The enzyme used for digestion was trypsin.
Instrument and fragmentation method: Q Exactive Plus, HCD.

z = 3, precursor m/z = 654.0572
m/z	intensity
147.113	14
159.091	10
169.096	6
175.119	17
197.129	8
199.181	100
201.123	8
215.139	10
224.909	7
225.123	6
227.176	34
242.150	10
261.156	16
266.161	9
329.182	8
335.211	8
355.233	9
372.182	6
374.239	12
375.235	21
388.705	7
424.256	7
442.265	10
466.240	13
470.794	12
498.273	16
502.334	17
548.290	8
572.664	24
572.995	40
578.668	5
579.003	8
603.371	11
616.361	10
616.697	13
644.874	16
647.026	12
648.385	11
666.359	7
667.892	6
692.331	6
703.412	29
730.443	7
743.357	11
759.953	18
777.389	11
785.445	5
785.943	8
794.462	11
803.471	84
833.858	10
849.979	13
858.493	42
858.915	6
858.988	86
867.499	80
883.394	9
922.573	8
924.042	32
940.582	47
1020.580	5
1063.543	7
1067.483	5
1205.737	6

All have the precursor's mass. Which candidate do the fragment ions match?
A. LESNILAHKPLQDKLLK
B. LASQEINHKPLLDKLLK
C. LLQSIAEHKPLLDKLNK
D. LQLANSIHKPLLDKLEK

(C)
Count the b and y ions that match: 3 for A, 3 for B, 19 for C and 5 for D.

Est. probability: 0.99
Labelled peaks:
199.181: a2
858.988: y15-NH3 2+
803.471: y14 2+
867.499: y15 2+
940.582: y8
858.493: y15-H2O 2+
227.176: b2
924.042: y16 2+
703.412: y12 2+
759.953: y13 2+
502.334: y4
261.156: y2
147.113: y1
616.697: y16 3+ iso1
466.240: int AEHK
470.794: y8 2+
374.239: y3
603.371: y10 2+
794.462: y14-H2O 2+
648.385: prec-NH3 3+
242.150: int LQ
442.265: b4
616.361: y16 3+
266.161: int HK
355.233: b3
579.003: y15 3+ iso1
201.123: int SI
329.182: int LQS
785.943: b14-NH3 2+ iso1
922.573: y8-H2O
424.256: b4-H2O
730.443: y6
1205.737: y10
667.892: y11 2+
1020.580: b9
578.668: y15 3+
785.445: b14-NH3 2+